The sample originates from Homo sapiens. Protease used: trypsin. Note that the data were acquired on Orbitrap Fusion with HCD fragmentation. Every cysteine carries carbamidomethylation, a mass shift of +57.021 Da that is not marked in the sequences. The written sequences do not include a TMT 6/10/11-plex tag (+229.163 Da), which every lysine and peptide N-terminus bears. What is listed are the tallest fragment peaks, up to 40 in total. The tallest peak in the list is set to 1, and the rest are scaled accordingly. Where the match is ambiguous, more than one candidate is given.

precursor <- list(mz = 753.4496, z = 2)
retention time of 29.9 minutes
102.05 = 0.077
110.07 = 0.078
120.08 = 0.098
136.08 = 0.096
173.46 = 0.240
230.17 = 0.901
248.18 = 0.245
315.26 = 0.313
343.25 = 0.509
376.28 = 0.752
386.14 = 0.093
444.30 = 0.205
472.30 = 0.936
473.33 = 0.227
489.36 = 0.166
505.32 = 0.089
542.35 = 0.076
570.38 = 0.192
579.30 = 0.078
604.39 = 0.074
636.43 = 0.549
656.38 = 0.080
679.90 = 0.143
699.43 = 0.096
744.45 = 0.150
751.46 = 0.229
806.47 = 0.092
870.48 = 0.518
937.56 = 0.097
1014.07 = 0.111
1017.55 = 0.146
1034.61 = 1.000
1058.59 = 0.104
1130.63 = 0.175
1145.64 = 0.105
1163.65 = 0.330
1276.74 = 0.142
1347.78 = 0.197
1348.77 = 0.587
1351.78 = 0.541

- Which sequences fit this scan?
  IEPSVN(+0.98)FLK (almost certain, 99%)

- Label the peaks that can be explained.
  {"y(7)": 1034.61, "b(2)": 472.30, "whole tag": 230.17, "y(1)": 376.28, "y(3)": 636.43, "b(6)": 870.48, "b(1)": 343.25, "y(8)": 1163.65, "a(1)": 315.26, "y(4)": 751.46, "a(2)": 444.30, "b(8)": 1130.63, "y(2)": 489.36, "precursor-H2O^2+": 744.45, "b(7)": 1017.55, "y(8)-H2O": 1145.64, "imm(F)": 120.08, "y(6)": 937.56, "b(4)": 656.38, "imm(E)": 102.05}

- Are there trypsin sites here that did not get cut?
  No.

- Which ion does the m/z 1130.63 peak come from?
  The m/z 1130.63 peak is b(8), meaning the first 8 residues (IEPSVNFL), charge 1+.

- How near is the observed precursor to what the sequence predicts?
  -4.0 ppm, based on a calculated m/z of 753.4526.